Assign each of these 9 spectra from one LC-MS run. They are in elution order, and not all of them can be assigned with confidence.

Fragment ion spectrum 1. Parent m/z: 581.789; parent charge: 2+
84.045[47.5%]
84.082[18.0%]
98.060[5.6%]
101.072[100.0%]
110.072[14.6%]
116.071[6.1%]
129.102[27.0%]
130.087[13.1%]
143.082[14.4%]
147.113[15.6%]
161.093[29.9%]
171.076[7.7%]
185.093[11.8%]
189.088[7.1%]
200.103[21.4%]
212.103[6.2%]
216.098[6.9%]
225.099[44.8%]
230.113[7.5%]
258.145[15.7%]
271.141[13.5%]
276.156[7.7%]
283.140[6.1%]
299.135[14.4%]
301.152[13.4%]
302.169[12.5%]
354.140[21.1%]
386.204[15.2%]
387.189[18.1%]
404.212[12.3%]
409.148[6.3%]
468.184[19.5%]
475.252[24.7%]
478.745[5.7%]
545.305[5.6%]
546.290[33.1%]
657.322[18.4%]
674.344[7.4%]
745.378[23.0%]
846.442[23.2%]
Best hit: TSQTAQAAQQ(deam)K
Estimated probability: 0.98
Formula: C46H79N15O20 | Matched intensity: 72% | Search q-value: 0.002
Peak assignments:
- 101.07: imm(Q)
- 84.05: imm(Q-NH3)
- 546.29: y5
- 161.09: a2
- 129.10: y1-H2O
- 475.25: y4
- 846.44: y8
- 745.38: y7
- 657.32: y6-NH3
- 387.19: y3-NH3
- 84.08: imm(K-NH3)
- 258.15: y2-H2O
- 147.11: y1
- 386.20: y3-H2O
- 299.14: b3-H2O
- 271.14: int(AQA)
- 301.15: int(QTA)
- 130.09: y1-NH3
- 404.21: y3
- 276.16: y2
- 171.08: b2-H2O
- 674.34: y6
- 189.09: b2
- 283.14: int(QTA-H2O)
- 478.75: y9-H2O(2+)

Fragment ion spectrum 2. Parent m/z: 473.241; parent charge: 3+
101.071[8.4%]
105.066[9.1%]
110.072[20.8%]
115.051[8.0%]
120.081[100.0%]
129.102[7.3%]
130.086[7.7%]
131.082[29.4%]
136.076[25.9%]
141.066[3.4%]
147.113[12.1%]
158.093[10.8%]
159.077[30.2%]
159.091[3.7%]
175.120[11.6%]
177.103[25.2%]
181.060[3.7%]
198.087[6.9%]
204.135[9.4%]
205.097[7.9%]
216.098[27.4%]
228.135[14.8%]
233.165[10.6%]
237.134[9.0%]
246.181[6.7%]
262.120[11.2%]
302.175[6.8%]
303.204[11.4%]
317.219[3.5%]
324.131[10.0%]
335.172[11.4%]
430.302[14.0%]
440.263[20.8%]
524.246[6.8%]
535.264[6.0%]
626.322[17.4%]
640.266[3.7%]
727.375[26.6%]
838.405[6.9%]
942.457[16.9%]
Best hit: TGGFLSQTGEH(cam)VK
Estimated probability: 0.70
Peak assignments:
- 120.08: imm(F)
- 159.08: b2
- 131.08: a2
- 216.10: b3
- 727.38: y6
- 177.10: int(GF-CO)
- 110.07: imm(H)
- 440.26: y3
- 626.32: y5
- 942.46: y8
- 147.11: y1
- 262.12: int(GGF)
- 324.13: int(EH(cam))
- 101.07: imm(Q)
- 115.05: int(GG)
- 205.10: int(GF)
- 130.09: y1-NH3
- 129.10: y1-H2O
- 838.41: y7-NH3
- 198.09: b3-H2O
- 246.18: y2
- 141.07: b2-H2O

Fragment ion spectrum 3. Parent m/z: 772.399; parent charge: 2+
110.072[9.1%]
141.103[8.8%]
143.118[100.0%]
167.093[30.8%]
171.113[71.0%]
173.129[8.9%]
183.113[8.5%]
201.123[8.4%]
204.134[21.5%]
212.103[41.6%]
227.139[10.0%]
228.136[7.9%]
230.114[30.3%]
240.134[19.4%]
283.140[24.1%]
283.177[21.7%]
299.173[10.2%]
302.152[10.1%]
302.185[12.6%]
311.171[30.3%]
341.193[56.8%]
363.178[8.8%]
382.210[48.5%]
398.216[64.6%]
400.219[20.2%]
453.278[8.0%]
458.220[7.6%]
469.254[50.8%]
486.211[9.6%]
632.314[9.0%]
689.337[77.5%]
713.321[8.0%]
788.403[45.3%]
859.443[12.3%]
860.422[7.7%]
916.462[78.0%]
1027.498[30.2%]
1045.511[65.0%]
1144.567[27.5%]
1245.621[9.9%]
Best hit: AVAGTVEGAVGYAGH(cam)K
Estimated probability: 0.45
Lower-ranked matches: AVAGTVEGAVGYAGHK(cam), probability 0.30
Peak assignments for the first candidate:
- 143.12: a2
- 916.46: y9
- 689.34: y6
- 171.11: b2
- 1045.51: y10
- 398.22: y3
- 341.19: y2
- 469.25: y4
- 382.21: b5-H2O
- 788.40: y7
- 212.10: int(AGT-H2O)
- 230.11: int(AGT)
- 1027.50: y10-H2O
- 1144.57: y11
- 400.22: b5
- 859.44: y8
- 299.17: b4
- 1245.62: y12
- 486.21: int(YAGH(cam))
- 110.07: imm(H)
- 632.31: y5
- 173.13: int(TV-CO)
- 183.11: int(TV-H2O)
- 201.12: int(TV)
- 228.14: int(VAG)

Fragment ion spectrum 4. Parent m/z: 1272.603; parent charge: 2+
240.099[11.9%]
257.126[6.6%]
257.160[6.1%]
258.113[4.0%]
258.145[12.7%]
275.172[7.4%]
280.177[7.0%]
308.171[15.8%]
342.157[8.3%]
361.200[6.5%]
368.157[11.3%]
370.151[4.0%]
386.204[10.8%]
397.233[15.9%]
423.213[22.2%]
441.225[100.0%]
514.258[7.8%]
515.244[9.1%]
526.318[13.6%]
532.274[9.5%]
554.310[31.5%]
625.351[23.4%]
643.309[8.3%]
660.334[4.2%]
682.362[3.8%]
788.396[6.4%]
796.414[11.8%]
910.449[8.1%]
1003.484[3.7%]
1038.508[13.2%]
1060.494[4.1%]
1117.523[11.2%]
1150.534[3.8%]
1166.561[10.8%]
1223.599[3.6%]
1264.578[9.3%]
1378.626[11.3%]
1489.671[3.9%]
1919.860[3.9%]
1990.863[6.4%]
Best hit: (cam)-VFHLAGNNQQGGFGGSQQQQEQK
Estimated probability: 0.60
Lower-ranked matches: VFH(cam)LAGNNQQGGFGGSQQQQEQK, probability 0.15
Peak assignments for the first candidate:
- 441.23: b3
- 554.31: b4
- 625.35: b5
- 423.21: b3-H2O
- 526.32: a4
- 1038.51: b9
- 258.15: y2-NH3
- 796.41: b7
- 1378.63: y13
- 1117.52: y10
- 386.20: y3-H2O
- 1166.56: b10
- 532.27: y4
- 1264.58: y11
- 515.24: y4-NH3
- 643.31: y5-NH3
- 910.45: b8
- 514.26: y4-H2O
- 275.17: y2
- 257.13: int(QQ)
- 788.40: y6
- 1990.86: y19
- 257.16: y2-H2O
- 660.33: y5
- 1060.49: y9
- 1919.86: y18
- 1489.67: y14-NH3
- 682.36: b6
- 1003.48: y8
- 1223.60: b11

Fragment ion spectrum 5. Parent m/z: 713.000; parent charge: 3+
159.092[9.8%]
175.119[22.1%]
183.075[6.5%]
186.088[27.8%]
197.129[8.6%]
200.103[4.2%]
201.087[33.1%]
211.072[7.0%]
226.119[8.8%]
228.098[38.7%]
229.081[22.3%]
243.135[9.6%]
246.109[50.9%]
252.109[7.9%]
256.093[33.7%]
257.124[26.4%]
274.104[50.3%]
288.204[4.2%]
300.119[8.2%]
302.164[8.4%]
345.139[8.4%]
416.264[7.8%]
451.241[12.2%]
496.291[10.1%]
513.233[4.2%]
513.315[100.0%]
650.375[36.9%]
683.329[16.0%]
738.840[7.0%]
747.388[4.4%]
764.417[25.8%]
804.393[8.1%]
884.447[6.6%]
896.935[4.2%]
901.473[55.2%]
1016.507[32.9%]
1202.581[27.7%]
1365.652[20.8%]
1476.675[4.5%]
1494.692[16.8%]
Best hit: (cam)-SEAGQIEYWDHNHPQLR
Estimated probability: 0.70
Peak assignments:
- 513.32: y4
- 901.47: y7
- 246.11: a2
- 274.10: b2
- 650.38: y5
- 256.09: b2-H2O
- 201.09: int(EA)
- 1016.51: y8
- 186.09: int(GQ)
- 1202.58: y9
- 257.12: int(AGQ)
- 764.42: y6
- 175.12: y1
- 1365.65: y10
- 1494.69: y11
- 683.33: y10(2+)
- 451.24: y7(2+)
- 496.29: y4-NH3
- 159.09: imm(W)
- 243.14: int(IE)
- 226.12: int(PQ)
- 345.14: b3
- 804.39: y12(2+)
- 252.11: int(HN)
- 416.26: y3
- 738.84: y11-H2O(2+)
- 884.45: y7-NH3
- 183.08: int(EA-H2O)
- 1476.68: y11-H2O
- 747.39: y6-NH3
- 896.94: y14(2+)
- 288.20: y2

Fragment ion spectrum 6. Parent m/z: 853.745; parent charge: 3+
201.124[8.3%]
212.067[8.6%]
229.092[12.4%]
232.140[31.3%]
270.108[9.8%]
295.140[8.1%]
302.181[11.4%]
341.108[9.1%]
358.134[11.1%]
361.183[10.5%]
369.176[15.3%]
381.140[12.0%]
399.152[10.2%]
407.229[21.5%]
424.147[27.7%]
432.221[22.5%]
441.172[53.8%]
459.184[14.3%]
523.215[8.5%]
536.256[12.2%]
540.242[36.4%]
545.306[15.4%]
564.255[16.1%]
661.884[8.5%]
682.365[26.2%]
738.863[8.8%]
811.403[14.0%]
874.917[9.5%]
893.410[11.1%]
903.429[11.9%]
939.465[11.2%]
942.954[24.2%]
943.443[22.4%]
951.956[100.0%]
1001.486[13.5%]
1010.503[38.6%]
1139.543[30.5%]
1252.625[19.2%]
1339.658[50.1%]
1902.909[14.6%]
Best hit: (carb)-QGETVVPGGTGGHSLEAQEHLAEGR
Estimated probability: 0.90
Formula: C105H167N35O40 | Matched intensity: 78% | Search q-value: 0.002
Peak assignments:
- 951.96: y19(2+)
- 441.17: b4-H2O
- 1339.66: y12
- 1010.50: y9
- 540.24: b5-H2O
- 232.14: y2
- 1139.54: y10
- 682.37: y6
- 942.95: y19-H2O(2+)
- 432.22: y4
- 943.44: y19-NH3(2+)
- 1252.63: y11
- 545.31: y5
- 1902.91: y19
- 459.18: b4
- 811.40: b8
- 1001.49: y20(2+)
- 229.09: b2
- 903.43: y18(2+)
- 939.47: y8
- 358.13: b3
- 361.18: y3
- 874.92: b18(2+)
- 341.11: b3-NH3
- 738.86: y13(2+)
- 212.07: b2-NH3
- 201.12: int(TV)

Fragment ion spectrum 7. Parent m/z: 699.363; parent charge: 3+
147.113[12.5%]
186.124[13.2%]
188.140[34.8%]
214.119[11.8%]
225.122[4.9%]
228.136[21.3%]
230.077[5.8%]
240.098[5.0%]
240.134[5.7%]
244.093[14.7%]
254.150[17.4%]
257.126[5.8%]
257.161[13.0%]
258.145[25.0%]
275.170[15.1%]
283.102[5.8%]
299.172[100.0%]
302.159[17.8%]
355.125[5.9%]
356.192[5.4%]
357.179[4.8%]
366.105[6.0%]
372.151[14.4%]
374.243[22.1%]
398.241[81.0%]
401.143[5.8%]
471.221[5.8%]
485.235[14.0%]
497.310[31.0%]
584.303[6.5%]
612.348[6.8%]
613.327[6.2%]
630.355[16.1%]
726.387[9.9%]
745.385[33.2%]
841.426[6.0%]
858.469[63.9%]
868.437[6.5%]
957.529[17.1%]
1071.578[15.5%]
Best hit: (cam)-IQVVNDNGQNVLDQQVQK
Estimated probability: 0.75
Peak assignments:
- 299.17: b2
- 398.24: b3
- 858.47: y7
- 745.39: y6
- 497.31: b4
- 258.15: y2-NH3
- 374.24: y3
- 228.14: int(QV)
- 957.53: y8
- 630.36: y5
- 1071.58: y9
- 275.17: y2
- 244.09: int(DQ)
- 372.15: int(DQQ)
- 485.24: int(LDQQ)
- 186.12: int(VN-CO)
- 257.16: y2-H2O
- 147.11: y1
- 214.12: int(VN)
- 726.39: b6
- 613.33: y5-NH3
- 257.13: int(QQ)
- 401.14: int(NDNG)
- 471.22: int(DQQV)
- 230.08: int(ND)
- 356.19: int(QQV)
- 357.18: int(LDQ)

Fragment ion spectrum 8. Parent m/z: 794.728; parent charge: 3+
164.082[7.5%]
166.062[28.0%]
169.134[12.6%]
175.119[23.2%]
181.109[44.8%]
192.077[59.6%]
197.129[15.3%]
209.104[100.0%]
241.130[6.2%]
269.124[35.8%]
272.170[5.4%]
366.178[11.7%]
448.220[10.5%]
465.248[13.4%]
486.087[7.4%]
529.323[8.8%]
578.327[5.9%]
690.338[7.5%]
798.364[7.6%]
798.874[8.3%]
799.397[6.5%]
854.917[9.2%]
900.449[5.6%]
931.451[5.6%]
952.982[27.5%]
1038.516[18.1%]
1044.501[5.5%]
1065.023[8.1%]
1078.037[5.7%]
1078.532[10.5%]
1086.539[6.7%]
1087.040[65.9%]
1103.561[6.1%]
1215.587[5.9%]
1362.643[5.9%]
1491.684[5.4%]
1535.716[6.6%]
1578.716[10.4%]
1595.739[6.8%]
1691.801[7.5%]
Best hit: AHPGNPVISEFEWTTGETPRR selected as M+1
Estimated probability: 0.90
Formula: C105H157N31O33 | Matched intensity: 76% | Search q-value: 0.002
Peak assignments:
- 209.10: b2
- 1087.04: y19(2+)
- 181.11: a2
- 269.12: int(PGN)
- 952.98: y16(2+)
- 175.12: y1
- 1038.52: y18(2+)
- 197.13: int(PV)
- 465.25: int(PGNPV)
- 169.13: int(PV-CO)
- 366.18: int(PGNP)
- 1078.53: y19-NH3(2+)
- 1578.72: y13-NH3
- 854.92: y14(2+)
- 529.32: y4
- 798.36: y13(2+)
- 1691.80: y14-NH3
- 690.34: y11(2+)
- 1595.74: y13
- 1086.54: y9-NH3
- 799.40: y7-NH3
- 1103.56: y9
- 1362.64: y11-NH3
- 1215.59: y10-NH3
- 578.33: int(PGNPVI)
- 1078.04: y19-H2O(2+)
- 900.45: y8-NH3
- 1491.68: y12-NH3

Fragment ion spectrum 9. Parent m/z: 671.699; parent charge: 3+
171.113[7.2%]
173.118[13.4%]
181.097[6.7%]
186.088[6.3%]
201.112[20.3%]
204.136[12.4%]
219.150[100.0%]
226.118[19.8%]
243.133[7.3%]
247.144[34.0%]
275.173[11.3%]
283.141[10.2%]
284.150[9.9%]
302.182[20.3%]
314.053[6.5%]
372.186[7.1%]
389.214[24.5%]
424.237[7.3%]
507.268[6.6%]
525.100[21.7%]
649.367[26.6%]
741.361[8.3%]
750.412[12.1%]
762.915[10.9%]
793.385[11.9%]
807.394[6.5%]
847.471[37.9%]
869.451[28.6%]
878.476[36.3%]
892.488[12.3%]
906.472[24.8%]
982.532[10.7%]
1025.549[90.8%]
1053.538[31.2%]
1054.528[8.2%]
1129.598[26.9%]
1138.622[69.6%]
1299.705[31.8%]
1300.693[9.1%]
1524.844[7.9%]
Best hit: none found

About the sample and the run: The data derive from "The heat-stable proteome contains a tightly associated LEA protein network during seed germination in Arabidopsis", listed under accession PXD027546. Source organism: Arabidopsis thaliana. Sample conditions: strain: Col-0; genotype: wild type; extract: heat-stable protein fraction. The peptides result from digestion with trypsin. The mass spectrometer used was Q Exactive HF, with HCD as the fragmentation method.